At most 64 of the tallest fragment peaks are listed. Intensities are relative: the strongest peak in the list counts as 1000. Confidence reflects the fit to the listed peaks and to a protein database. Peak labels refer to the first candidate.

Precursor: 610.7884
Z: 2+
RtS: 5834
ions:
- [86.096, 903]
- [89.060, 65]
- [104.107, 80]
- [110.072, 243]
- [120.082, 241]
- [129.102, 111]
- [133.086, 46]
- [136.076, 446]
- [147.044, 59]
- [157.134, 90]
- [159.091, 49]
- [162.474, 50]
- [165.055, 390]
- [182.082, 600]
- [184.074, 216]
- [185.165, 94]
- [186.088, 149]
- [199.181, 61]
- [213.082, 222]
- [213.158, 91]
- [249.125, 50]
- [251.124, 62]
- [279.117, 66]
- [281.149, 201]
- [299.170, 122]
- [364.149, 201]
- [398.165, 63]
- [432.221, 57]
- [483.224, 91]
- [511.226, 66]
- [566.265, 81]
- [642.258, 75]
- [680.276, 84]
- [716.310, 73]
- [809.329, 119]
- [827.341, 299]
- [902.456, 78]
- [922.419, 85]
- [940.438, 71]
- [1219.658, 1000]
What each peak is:
86.096	immonium L/I
120.082	immonium F
136.076	immonium Y
182.082	y1
185.165	internal IV-CO
186.088	internal GQ
213.158	internal IV
249.125	b2
251.124	internal FM-CO
279.117	internal FM
281.149	y2
299.170	internal GQI
364.149	b3
483.224	a4
511.226	b4
642.258	b5
809.329	b7-H2O
827.341	b7
922.419	b8-H2O
940.438	b8
Best candidate: FTDFMGQIVY - very strong, 99%
Mods: none
Chemical formula: C58H81N11O16S
Theoretical neutral mass: 1219.5583 Da
Mass error: +3.2 ppm
Bond coverage: 7 of 9
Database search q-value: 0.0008
Protein: Membrane-associated transporter protein (SLC45A2, Q9UMX9)
Residues: 338-347
Precursor neutral mass: 1219.562 Da
Residues the ladder does not order: F1-T2, G6-Q7

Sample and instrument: Sample from Homo sapiens. Sample conditions: extract: MHC class I immunoprecipitated peptides. The workflow contained no protease digestion step. The mass spectrometer was orbitrap.